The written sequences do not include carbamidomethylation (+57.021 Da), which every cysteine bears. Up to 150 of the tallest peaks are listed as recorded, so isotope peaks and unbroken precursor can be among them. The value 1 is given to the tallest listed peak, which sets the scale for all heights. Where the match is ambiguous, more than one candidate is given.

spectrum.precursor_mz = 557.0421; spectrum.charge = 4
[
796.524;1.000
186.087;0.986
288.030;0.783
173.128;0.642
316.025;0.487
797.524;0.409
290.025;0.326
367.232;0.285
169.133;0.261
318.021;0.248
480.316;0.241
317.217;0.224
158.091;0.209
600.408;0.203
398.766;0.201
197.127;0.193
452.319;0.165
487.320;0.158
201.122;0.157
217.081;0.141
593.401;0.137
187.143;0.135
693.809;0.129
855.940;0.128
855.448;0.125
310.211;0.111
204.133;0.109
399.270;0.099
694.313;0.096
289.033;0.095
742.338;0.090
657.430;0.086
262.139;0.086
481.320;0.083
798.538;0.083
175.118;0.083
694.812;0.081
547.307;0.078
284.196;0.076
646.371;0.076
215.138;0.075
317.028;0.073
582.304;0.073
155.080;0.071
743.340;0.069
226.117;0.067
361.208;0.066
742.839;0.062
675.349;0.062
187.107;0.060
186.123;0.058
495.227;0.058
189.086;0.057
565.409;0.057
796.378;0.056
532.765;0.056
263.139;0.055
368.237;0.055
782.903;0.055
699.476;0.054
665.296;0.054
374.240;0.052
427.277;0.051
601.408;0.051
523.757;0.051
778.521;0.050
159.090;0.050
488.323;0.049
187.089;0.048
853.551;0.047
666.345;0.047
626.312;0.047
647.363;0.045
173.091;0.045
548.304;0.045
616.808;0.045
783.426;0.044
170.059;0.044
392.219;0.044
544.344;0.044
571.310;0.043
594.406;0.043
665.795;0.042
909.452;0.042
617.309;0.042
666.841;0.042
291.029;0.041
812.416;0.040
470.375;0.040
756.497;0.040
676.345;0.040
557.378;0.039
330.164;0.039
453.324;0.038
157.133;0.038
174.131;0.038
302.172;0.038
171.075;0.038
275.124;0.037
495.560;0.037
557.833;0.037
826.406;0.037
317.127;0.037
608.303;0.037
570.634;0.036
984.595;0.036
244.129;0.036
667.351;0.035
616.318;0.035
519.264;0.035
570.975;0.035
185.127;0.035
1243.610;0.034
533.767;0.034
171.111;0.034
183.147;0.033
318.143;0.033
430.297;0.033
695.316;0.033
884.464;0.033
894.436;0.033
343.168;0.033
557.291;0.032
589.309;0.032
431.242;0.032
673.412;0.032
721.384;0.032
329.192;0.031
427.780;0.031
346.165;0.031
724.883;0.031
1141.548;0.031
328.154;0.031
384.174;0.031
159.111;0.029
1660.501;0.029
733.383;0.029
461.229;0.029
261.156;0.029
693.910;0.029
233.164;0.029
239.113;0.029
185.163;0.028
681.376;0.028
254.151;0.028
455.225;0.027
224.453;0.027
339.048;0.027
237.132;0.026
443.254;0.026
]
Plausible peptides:
  SLTDVPGRWESLTHVSVVDK: 0.90
Modified residues: none
Elemental formula: C98H157N27O32
Precursor mass error: -4.3 ppm
Explained intensity: 12%
Species: Nitrospira moscoviensis
Neutral mass: 2224.139 Da
Order not fixed by the main ion series: S1-L2, D4-V5, P6-E10, S11-L12, S16-V17, D19-K20
Explained peaks: 159.090 Imm-W, 173.128 a2, 174.131 a2+i, 201.122 b2, 244.129 y2-H2O, 262.139 y2, 302.172 b3, 361.208 y3, 392.219 y7^2, 443.254 y4-NH3, 547.307 y5, 570.634 y15^3, 646.371 y6, 783.426 y7, 855.448 y15^2, 884.464 y8, 1141.548 b10

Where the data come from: The sample is from Nitrospira moscoviensis. The sample: run type: fraction series; strain: M-1; genome: NZ_CP011801.1; material: cells; medium: NOB mineral salts medium with nitrite; setting: membrane bioreactor, steady state; extract: soluble protein fraction, high pH reversed-phase fractionated; fraction: high pH fraction 6. Protein cleavage by trypsin. The mass spectrometer was Q Exactive.